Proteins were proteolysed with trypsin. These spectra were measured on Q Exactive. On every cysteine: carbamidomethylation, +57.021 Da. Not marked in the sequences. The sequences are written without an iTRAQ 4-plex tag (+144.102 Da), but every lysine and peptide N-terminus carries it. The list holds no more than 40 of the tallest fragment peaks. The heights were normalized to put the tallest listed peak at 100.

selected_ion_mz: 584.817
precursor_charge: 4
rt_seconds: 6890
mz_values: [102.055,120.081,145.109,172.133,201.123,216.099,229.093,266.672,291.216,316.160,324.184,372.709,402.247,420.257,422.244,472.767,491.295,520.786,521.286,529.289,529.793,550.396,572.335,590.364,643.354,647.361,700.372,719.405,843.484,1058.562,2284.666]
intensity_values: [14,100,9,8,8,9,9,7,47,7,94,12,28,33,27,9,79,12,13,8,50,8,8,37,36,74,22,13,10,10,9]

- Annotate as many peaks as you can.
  {"102.055": "immonium E", "120.081": "immonium F", "145.109": "whole tag", "201.123": "internal VT", "216.099": "internal TN", "229.093": "internal NN", "266.672": "b2++", "291.216": "y1", "324.184": "b3++", "372.709": "b4++", "402.247": "y2-H2O", "420.257": "y2", "422.244": "b5++", "472.767": "b6++", "491.295": "y3", "520.786": "b7-H2O++", "521.286": "b7-H2O++ M+1", "529.793": "b7++", "590.364": "y4", "643.354": "b9++", "647.361": "b3", "700.372": "b10++", "719.405": "y5", "843.484": "b5", "1058.562": "b7"}

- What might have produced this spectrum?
  #1 KDDPVTNLNNAFEVAEK: very strong, 99%

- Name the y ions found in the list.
  y1, y2, y3, y4 and y5.

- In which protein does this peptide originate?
  Alpha-actinin-4 (Actn4, P57780), residues 218 to 234.

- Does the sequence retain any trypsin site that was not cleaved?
  missed=1; after K1.